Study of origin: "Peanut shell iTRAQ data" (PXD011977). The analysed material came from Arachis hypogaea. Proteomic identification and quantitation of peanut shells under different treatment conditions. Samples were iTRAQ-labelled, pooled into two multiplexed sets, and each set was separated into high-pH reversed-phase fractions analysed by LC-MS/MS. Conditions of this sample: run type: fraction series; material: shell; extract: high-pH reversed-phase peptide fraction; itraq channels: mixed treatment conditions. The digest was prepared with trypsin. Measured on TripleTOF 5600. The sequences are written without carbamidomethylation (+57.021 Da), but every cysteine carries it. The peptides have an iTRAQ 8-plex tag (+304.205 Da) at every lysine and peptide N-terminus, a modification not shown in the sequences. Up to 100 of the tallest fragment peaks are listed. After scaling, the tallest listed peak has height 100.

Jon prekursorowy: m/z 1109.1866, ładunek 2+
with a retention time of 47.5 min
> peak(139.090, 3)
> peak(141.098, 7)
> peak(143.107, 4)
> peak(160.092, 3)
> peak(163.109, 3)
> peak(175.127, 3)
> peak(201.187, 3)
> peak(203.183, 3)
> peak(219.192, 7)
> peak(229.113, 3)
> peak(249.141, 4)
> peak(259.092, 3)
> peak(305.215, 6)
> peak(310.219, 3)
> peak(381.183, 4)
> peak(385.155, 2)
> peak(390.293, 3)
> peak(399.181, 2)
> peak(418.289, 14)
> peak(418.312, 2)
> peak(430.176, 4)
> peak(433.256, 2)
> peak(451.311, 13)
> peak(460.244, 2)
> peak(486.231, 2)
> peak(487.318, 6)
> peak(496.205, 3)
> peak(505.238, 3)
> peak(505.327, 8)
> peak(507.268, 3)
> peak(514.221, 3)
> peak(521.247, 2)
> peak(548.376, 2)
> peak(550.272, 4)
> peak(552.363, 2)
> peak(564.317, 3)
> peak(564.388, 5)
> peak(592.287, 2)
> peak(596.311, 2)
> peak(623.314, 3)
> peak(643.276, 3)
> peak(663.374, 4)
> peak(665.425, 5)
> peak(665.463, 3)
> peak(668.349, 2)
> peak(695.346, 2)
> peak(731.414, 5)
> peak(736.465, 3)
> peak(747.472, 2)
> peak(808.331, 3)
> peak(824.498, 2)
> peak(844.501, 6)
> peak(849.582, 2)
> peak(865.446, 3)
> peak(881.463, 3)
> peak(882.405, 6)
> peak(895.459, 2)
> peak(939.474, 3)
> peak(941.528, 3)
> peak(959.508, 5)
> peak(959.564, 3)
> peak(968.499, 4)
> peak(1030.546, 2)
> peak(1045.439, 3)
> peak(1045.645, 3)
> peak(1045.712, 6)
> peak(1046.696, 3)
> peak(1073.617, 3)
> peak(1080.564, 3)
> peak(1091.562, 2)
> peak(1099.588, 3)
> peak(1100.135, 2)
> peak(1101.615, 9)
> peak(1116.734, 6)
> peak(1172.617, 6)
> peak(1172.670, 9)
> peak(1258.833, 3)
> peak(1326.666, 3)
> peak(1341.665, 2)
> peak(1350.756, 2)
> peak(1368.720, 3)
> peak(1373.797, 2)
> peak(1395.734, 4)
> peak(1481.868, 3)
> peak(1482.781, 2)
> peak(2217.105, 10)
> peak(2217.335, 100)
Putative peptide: LSPELDAAAPVLATLK
Posterior probability: 99%
Runners-up: -
Modifications: only the fixed ones; Molecular formula: C87[13C]14H173N23[15N]2O29; Error: +15.6 ppm; Share of listed intensity explained: 47%; Bond coverage: 10 of 15; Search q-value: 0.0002; Measured neutral mass: 2216.359 Da
Labelled peaks: [(451.311, "y1"), (665.463, "y3"), (849.582, "y5"), (1045.712, "y7"), (1116.734, "y8"), (418.289, "b1"), (505.327, "b2"), (731.414, "b4"), (844.501, "b5"), (1101.615, "b8"), (1481.868, "b12"), (487.318, "b2-H2O"), (941.528, "b6-H2O"), (1350.756, "b11-H2O"), (1073.617, "a8"), (2217.335, "prec"), (305.215, "tag ion")]